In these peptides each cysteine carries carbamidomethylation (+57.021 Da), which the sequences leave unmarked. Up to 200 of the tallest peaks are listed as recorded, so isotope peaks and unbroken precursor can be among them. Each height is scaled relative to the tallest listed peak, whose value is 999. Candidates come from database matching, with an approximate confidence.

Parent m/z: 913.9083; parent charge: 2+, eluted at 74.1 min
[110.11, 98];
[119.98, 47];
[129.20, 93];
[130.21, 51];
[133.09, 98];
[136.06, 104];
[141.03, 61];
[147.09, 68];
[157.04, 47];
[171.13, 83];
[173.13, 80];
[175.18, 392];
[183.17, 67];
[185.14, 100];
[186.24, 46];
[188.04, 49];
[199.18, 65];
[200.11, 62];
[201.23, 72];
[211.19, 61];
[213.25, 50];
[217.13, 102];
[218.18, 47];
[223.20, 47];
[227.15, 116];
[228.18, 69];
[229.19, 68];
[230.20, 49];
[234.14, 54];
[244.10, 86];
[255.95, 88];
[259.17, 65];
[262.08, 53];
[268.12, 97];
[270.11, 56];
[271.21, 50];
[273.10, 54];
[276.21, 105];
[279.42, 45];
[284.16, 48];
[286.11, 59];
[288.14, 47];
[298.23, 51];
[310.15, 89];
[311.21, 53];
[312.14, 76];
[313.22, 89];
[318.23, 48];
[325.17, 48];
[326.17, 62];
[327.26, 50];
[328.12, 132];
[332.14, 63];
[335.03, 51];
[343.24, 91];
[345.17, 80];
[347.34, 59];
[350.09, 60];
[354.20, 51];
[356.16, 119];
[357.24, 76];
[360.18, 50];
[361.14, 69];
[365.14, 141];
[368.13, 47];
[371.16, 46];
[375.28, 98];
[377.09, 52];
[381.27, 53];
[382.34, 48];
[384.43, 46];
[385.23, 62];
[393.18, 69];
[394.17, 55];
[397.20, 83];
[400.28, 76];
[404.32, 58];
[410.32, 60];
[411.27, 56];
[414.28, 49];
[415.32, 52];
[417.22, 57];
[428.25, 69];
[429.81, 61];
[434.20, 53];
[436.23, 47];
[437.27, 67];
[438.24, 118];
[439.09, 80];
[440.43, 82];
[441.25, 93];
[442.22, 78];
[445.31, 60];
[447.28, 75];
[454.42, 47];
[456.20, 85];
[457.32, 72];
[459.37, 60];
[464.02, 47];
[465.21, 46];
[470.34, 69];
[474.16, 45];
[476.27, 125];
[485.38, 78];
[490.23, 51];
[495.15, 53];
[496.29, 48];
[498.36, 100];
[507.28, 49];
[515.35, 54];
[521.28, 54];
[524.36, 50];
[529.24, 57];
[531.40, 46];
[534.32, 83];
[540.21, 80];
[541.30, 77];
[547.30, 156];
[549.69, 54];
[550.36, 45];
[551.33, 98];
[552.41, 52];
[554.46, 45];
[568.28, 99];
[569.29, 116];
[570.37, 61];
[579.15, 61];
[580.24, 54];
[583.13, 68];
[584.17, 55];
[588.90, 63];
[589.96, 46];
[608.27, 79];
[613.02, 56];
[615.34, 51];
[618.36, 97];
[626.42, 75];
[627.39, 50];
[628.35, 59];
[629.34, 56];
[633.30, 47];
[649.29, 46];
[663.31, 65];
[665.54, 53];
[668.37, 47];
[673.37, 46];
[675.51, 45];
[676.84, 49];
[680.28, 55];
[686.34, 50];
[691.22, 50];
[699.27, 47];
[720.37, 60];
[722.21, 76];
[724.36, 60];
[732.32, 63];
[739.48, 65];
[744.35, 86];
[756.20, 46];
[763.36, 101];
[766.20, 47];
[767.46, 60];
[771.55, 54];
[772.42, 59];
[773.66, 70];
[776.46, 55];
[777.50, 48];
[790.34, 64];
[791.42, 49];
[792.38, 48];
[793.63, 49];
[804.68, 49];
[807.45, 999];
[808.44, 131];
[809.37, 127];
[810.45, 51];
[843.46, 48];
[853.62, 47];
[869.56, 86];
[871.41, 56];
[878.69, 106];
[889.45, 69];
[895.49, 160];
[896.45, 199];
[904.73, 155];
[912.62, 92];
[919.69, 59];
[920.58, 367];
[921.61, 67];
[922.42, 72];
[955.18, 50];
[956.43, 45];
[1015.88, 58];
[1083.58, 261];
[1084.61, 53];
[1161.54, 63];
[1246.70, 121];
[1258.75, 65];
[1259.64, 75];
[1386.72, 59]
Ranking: {"TDCGM(ox)YYLPYATSLR": "almost certain"}
Formula: C80H119N19O26S2; Theoretical neutral mass: 1825.8015 Da; Error: +0.3 ppm; Share of listed intensity explained: 22%
Annotated peaks:
175.18 → y1 +R
288.14 → y2 +L
375.28 → y3 +S
476.27 → y4 +T
547.30 → y5 +A
807.45 → y7 +PY
920.58 → y8 +L
1083.58 → y9 +Y
1246.70 → y10 +Y
217.13 → b2 +TD
377.09 → b3 +C
434.20 → b4 +G
744.35 → b6 +M(ox)Y
199.18 → b2-H2O
904.73 → parent-H2O^2
136.06 → Y immonium
808.44 → y7 M+1
921.61 → y8 M+1
1084.61 → y9 M+1

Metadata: The sample was prepared from Salmonella phage SPN3US. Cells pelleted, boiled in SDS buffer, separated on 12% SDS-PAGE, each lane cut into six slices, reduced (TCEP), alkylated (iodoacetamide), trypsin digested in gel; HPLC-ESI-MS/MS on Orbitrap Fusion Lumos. Experimental condition: material: cells; medium: M9CA medium with glucose. The digestion used trypsin. The measurements were made on Orbitrap Fusion Lumos. Fragments were measured at unit resolution, so match them within 0.5 m/z.